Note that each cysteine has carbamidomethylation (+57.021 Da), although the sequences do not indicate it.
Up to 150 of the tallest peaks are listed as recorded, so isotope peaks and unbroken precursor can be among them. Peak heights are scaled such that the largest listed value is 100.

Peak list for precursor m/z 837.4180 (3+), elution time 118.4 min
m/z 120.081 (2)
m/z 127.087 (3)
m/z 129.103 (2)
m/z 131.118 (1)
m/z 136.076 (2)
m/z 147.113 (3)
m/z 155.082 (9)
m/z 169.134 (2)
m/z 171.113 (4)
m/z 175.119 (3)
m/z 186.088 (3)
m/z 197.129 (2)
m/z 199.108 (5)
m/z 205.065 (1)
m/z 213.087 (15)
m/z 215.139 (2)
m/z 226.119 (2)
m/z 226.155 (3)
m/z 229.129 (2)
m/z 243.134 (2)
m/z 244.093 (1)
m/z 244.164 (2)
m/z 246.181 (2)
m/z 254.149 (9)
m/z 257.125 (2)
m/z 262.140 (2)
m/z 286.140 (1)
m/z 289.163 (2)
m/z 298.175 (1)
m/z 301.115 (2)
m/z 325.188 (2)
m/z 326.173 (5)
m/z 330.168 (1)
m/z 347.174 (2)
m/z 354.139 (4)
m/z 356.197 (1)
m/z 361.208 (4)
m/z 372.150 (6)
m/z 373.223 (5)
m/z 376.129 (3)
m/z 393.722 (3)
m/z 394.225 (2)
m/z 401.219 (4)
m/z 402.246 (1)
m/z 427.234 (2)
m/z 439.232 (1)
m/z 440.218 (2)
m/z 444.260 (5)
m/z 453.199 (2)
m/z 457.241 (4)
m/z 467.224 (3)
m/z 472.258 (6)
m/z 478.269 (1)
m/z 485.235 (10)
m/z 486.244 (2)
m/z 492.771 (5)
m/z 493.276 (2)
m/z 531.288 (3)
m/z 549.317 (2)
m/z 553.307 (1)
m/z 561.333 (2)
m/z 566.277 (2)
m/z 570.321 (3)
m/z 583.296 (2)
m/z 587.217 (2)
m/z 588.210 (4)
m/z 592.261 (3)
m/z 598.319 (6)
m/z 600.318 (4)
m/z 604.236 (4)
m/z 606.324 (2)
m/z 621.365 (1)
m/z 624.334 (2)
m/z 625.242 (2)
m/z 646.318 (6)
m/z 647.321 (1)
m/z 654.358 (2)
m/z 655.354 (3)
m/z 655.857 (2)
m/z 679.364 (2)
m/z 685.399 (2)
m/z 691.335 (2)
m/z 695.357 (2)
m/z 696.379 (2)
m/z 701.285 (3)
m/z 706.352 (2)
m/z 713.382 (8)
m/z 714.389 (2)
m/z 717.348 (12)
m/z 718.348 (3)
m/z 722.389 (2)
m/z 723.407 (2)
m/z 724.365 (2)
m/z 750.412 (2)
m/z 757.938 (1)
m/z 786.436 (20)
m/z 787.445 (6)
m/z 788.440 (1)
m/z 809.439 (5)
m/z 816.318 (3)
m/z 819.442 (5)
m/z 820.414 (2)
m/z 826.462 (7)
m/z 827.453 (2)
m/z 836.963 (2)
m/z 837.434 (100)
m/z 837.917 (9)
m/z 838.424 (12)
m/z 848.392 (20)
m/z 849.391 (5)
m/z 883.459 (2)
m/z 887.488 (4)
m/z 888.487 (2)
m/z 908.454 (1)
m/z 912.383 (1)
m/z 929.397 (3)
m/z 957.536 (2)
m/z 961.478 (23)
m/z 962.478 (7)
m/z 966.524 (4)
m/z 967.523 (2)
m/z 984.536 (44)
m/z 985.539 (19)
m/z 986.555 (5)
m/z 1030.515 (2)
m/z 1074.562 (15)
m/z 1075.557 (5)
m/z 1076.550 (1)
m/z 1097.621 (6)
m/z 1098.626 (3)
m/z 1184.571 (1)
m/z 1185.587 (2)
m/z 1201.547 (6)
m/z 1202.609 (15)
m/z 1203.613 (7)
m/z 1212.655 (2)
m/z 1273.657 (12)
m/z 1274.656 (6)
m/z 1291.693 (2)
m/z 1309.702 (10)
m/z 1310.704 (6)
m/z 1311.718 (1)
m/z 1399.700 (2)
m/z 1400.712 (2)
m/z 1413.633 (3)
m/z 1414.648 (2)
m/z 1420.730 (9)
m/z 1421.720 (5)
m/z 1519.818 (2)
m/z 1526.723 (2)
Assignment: AGGADIIDLGM[Oxidation]GNPDLPTPQSIVDK (very high, 99%)
Modified residues: oxidation on M11; Chemical formula: C107H176N28O39S; Monoisotopic mass: 2509.2370 Da; Precursor neutral mass: 2509.232 Da
Fragment ions: {"984.536": "y9", "786.436": "y7", "985.539": "y9 M+1", "485.235": "b6", "1309.702": "y12", "1310.704": "y12 M+1", "598.319": "b7", "1201.547": "b13", "787.445": "y7 M+1", "372.150": "b5", "1097.621": "y10", "326.173": "int(PDL)", "492.771": "y9^2+", "361.208": "y3", "457.241": "a6", "966.524": "y9-H2O", "354.139": "b5-H2O", "887.488": "y8", "393.722": "y7^2+", "467.224": "b6-H2O", "655.354": "y12^2+", "1413.633": "b15", "376.129": "int(GM[Oxidation]GN)", "1098.626": "y10 M+1", "147.113": "y1", "186.088": "b3", "570.321": "a7", "257.125": "b4", "262.140": "y2", "1291.693": "y12-H2O", "1212.655": "y11", "967.523": "y9-H2O M+1", "129.103": "y1-H2O", "394.225": "y7^2+ M+1", "493.276": "y9^2+ M+1", "1526.723": "b16", "624.334": "int(PTPQSI)", "1414.648": "b15 M+1", "301.115": "int(GGAD)", "888.487": "y8 M+1", "655.857": "y12^2+ M+1", "229.129": "a4", "883.459": "b10", "549.317": "y10^2+", "286.140": "int(DLG)", "1311.718": "y12 M+2", "244.093": "int(GAD)"}
Likely also present: GPVFAQLLMADEINR (2+), giving b2 155.082, y1 175.119, b3 254.149, y2 289.163, b4 401.219, y3 402.246, b5 472.258, y4 531.288, b6 600.318, y5 646.318, y7 848.392, y8 961.478, y9 1074.562, y11 1273.657, y12 1420.730

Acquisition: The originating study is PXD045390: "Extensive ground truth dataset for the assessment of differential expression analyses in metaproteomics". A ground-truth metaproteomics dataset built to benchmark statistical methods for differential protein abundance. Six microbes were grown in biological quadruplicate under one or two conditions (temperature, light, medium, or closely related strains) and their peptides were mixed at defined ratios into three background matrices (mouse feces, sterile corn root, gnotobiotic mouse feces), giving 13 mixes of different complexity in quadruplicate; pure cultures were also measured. The protease used was trypsin. Instrument = Orbitrap Exploris 480; fragmentation = HCD.